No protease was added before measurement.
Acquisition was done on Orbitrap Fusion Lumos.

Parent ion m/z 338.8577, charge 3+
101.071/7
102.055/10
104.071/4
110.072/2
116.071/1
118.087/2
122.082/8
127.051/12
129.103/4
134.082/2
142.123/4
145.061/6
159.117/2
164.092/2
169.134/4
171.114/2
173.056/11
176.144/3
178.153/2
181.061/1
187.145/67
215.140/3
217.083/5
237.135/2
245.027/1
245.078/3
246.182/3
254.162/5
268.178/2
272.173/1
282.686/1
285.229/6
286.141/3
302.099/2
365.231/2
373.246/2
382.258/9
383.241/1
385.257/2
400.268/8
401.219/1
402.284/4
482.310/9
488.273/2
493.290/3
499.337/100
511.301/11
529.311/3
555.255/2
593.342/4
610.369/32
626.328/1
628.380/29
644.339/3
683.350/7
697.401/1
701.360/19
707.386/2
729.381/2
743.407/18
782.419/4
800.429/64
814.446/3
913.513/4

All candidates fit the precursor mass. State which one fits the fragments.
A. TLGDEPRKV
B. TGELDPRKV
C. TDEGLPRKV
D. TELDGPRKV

A: TLGDEPRKV. Looking at matched b and y ions, we get 9 for A, 5 for B, 6 for C and 5 for D.

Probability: 0.99
Peaks accounted for: 118.09 y1 | 246.18 y2 | 402.28 y3 | 499.34 y4 | 628.38 y5 | 743.41 y6 | 800.43 y7 | 913.51 y8 | 215.14 b2 | 385.26 y3-NH3 | 482.31 y4-NH3 | 610.37 y5-H2O | 782.42 y7-H2O | 187.15 a2 | 145.06 int GD-CO | 171.11 int LG | 173.06 int GD | 217.08 int DE-CO | 245.08 int DE | 254.16 int PR | 286.14 int LGD | 302.10 int GDE | 382.26 int PRK | 511.30 int EPRK | 102.06 immonium E